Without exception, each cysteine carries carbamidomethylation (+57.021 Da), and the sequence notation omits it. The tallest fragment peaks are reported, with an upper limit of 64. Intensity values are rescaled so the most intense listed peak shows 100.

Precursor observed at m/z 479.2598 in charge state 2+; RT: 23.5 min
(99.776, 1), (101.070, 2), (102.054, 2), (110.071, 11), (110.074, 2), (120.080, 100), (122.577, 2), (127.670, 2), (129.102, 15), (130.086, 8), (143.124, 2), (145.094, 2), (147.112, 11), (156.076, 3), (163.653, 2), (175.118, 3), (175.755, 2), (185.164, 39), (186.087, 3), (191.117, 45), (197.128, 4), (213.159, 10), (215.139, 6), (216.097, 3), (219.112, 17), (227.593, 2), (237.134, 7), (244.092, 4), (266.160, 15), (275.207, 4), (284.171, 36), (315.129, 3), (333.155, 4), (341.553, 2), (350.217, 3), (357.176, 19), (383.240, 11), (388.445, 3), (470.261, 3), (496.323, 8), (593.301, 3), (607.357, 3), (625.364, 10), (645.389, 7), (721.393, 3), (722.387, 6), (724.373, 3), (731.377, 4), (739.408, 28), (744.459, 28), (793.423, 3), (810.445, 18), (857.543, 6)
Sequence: FANEIVHK 0.99
Modifications: none; Chemical formula: C44H68N12O12; Monoisotopic mass: 956.5080 Da; Mass error: -3.0 ppm; Matched intensity: 82%; Backbone bonds with an ion: 7 of 7; Precursor neutral mass: 956.505 Da; Residues whose order the peaks leave open: none
Fragment annotation:
m/z 102.05: imm E
m/z 110.07: imm H
m/z 120.08: imm F
m/z 129.10: y1-H2O
m/z 130.09: y1-NH3
m/z 147.11: y1
m/z 185.16: int(IV-CO)
m/z 186.09: int(AN)
m/z 191.12: a2
m/z 213.16: int(IV)
m/z 216.10: int(NE-CO)
m/z 219.11: b2
m/z 237.13: int(VH)
m/z 244.09: int(NE)
m/z 266.16: y2-H2O
m/z 284.17: y2
m/z 315.13: int(ANE)
m/z 333.16: b3
m/z 350.22: int(IVH)
m/z 357.18: int(NEI)
m/z 383.24: y3
m/z 496.32: y4
m/z 607.36: y5-H2O
m/z 625.36: y5
m/z 721.39: y6-H2O
m/z 722.39: y6-NH3
m/z 739.41: y6
m/z 793.42: y7-NH3
m/z 810.45: y7

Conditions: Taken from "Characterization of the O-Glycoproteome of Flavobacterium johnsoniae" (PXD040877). The sample originates from Flavobacterium johnsoniae UW101. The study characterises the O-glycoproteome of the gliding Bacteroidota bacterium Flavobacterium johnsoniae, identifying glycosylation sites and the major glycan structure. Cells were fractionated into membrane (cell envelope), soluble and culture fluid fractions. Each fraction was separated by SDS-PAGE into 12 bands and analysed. Conditions of this sample: strain: UW101; extract: SDS-PAGE gel bands, trypsin digest. Digestion of the proteins employed trypsin. Acquisition was done on Orbitrap Fusion Lumos.